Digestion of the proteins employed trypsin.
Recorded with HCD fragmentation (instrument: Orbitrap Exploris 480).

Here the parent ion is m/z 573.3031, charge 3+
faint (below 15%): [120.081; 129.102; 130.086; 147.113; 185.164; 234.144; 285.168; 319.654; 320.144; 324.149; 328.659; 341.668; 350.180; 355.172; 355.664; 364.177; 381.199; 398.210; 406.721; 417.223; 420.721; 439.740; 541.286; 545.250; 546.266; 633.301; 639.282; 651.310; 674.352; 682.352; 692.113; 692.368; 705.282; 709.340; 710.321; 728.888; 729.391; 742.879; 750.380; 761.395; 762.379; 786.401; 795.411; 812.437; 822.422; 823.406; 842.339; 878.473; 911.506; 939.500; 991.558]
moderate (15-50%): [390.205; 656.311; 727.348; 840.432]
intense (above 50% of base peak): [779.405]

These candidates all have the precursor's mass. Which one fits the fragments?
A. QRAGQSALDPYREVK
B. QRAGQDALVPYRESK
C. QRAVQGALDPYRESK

B, namely QRAGQDALVPYRESK.

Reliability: 99%
Peak assignments: 147.11: y1; 234.14: y2; 682.35: y5; 779.41: y6; 390.21: y6^2; 878.47: y7; 439.74: y7^2; 991.56: y8; 285.17: b2; 541.29: b5; 656.31: b6; 328.66: b6^2; 727.35: b7; 364.18: b7^2; 840.43: b8; 420.72: b8^2; 939.50: b9; 742.88: b13^2; 786.40: b14^2; 129.10: y1-H2O; 130.09: y1-NH3; 761.40: y6-H2O; 762.38: y6-NH3; 381.20: y6-H2O^2; 639.28: b6-NH3; 319.65: b6-H2O^2; 320.14: b6-NH3^2; 709.34: b7-H2O; 710.32: b7-NH3; 355.17: b7-H2O^2; 355.66: b7-NH3^2; 822.42: b8-H2O; 823.41: b8-NH3; 812.44: a8; 911.51: a9; 417.22: internal PYR; 546.27: internal PYRE; 633.30: internal PYRES